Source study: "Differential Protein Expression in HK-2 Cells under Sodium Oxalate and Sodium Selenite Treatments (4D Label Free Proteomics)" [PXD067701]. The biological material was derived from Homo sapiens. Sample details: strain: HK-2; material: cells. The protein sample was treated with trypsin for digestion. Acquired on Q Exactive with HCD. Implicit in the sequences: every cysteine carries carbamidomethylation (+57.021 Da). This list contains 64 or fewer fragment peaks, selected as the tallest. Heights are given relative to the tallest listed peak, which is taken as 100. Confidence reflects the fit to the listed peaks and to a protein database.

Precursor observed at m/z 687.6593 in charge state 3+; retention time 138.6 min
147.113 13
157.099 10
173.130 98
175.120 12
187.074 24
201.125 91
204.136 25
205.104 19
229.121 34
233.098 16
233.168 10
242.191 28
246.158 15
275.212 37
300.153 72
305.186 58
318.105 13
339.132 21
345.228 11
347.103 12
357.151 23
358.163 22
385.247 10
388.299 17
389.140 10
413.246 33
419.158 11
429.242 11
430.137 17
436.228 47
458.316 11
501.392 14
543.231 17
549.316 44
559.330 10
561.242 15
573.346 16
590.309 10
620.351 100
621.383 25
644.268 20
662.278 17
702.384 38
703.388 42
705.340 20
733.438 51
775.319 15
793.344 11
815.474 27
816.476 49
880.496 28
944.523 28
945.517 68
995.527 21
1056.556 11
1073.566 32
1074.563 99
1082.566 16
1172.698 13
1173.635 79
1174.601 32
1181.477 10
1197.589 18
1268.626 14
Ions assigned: 147.113 (y1 +K); 204.136 (y2 +G); 305.186 (y3 +T); 436.228 (y4 +M); 549.316 (y5 +L); 620.351 (y6 +A); 733.438 (y7 +L); 880.496 (y8 +F); 995.527 (y9 +D); 1082.566 (y10 +S); 1197.589 (y11 +D); 1268.626 (y12 +A); 187.074 (b2 +AD); 347.103 (b3 +C); 561.242 (b5 +TI); 662.278 (b6 +T); 793.344 (b7 +M); 1181.477 (b11); 430.137 (b4-18); 543.231 (b5-18); 644.268 (b6-18); 775.319 (b7-18)
Best match: ADCTITMADSDFLALMTGK
Estimated probability: 0.99
Other possibilities: none
PTMs: only the fixed ones
Chemical formula: C86H141N21O31S3
Calculated mass: 2059.9265 Da
Mass error: +14.4 ppm
Share of listed intensity explained: 32%
Backbone bonds with an ion: 16 of 18
Taxon: Homo sapiens
Observed mass: 2059.956 Da
Order taken from the database: A1-D2, T4-I5